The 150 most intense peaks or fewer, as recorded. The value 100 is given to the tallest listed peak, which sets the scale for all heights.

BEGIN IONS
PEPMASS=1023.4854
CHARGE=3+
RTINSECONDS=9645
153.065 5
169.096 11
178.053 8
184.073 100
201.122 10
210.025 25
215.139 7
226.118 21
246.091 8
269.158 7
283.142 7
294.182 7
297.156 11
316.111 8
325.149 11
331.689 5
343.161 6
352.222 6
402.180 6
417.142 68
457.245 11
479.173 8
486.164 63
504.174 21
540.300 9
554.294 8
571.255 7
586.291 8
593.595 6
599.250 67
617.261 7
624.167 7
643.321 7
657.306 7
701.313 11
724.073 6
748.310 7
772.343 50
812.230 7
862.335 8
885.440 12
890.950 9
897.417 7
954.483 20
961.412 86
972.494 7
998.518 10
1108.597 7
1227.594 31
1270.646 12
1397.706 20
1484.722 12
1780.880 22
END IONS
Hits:
- QSAM(+15.99)SIMNVFYPAGASGLNDLIADEYFK, strong, 90%
Modified residues: oxidation on M4 | Formula: C137H206N32O44S2 | Monoisotopic mass: 3067.4307 Da | Share of listed intensity explained: 52% | Bonds covered: 12 of 27 | Observed mass: 3067.434 Da | Residues the ladder does not order: Q1-F10, P12-A15, G17-L18, N19-D20, F27-K28
Peak labels: internal-PA = 169.096, internal-SI = 201.122, internal-PAG = 226.118, internal-MN = 246.091, y2 = 294.182, internal-PAGA = 297.156, internal-LND = 343.161, b4-17 = 417.142, y3 = 457.245, b5-17 = 504.174, y4 = 586.291, b6-17 = 617.261, y5 = 701.313, b7-17 = 748.310, y6 = 772.343, b8-17 = 862.335, y7 = 885.440, y17^2 = 890.950, b9-17 = 961.412, y18^2 = 972.494, y8 = 998.518, y10 = 1227.594, y12 = 1397.706, y13 = 1484.722, y17 = 1780.880

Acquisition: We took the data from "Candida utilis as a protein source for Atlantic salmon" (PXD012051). Sample origin: Salmo salar. Experimental condition: material: blood plasma. Enzyme: trypsin. Instrument: Q Exactive.